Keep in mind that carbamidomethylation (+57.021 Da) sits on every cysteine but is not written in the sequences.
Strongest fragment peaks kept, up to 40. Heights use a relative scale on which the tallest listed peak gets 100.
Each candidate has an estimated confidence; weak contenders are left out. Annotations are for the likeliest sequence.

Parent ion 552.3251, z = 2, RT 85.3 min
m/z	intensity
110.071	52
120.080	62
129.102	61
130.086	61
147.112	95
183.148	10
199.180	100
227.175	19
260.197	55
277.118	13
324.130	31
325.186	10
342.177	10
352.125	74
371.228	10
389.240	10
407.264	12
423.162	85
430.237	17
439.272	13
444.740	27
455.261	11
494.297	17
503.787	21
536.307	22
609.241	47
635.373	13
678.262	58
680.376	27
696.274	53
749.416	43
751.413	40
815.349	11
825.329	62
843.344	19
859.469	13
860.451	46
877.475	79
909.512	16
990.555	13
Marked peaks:
147.112	y1
260.197	y2
389.240	y3
536.307	y4
635.373	y5
749.416	y6
877.475	y7
990.555	y8
227.175	b2
129.102	y1-H2O
130.086	y1-NH3
371.228	y3-H2O
859.469	y7-H2O
860.451	y7-NH3
430.237	y7-H2O²⁺
199.180	a2
277.118	internal FE
342.177	internal QNV
455.261	internal IQNV
120.080	immonium F
Suggested sequence: LIQNVFEIK
Confidence in the match: secure, 99%
Mass error: -2.7 ppm
Intensity explained: 52%
Organism: Homo sapiens
Observed mass: 1102.636 Da

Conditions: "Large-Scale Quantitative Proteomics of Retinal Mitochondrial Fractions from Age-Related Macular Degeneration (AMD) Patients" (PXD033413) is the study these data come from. Material from Homo sapiens was analysed. Experimental condition: material: retinal pigment epithelium, organelle-enriched fraction; clinical group: no AMD (Minnesota Grading System stage 1). Proteins were subjected to digestion with trypsin. Mass spectrometer used: Orbitrap Fusion Lumos.